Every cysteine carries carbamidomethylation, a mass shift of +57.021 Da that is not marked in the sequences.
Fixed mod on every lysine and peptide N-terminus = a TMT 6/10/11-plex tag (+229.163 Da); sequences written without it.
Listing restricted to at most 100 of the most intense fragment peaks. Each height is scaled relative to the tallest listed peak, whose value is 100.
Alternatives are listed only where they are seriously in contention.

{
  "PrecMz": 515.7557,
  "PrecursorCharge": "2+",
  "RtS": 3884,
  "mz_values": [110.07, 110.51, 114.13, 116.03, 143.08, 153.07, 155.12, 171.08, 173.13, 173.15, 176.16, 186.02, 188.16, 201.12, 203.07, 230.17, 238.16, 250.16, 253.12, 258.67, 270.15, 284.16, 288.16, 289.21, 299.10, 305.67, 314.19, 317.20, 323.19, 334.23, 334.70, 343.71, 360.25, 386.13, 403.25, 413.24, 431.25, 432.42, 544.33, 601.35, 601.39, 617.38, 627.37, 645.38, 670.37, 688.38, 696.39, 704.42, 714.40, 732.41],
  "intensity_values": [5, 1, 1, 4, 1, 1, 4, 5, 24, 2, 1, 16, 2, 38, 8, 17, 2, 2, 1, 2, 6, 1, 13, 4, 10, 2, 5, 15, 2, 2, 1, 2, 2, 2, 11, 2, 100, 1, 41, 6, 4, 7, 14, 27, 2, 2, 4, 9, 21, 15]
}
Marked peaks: 186.02 -> y1 +S[Phospho], 299.10 -> y2 +L, 386.13 -> y3 +S, 317.20 -> b1 +S, 431.25 -> b2 +N, 544.33 -> b3 +I, 645.38 -> b4 +T, 732.41 -> b5 +S, 201.12 -> y2-98, 288.16 -> y3-98, 413.24 -> b2-18, 627.37 -> b4-18, 714.40 -> b5-18, 289.21 -> a1, 403.25 -> a2, 617.38 -> a4, 704.42 -> a5, 230.17 -> whole tag
Candidate: SNITSLS[Phospho] (confidence 99%)
Modified residues: phosphorylation on S7; Formula: C37[13C]4H73N9[15N]O18P; Calculated monoisotopic mass: 1029.4946 Da; Share of listed intensity explained: 77%; Cleavages seen: 6 of 6; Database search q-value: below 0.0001; Observed mass: 1029.497 Da; Order taken from the database: none

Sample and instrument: Species of origin: Mus musculus. Recorded for this sample: method: TMT labelled, phosphopeptide enrichment, LC-MS/MS. Protease: trypsin. Fragmentation | HCD.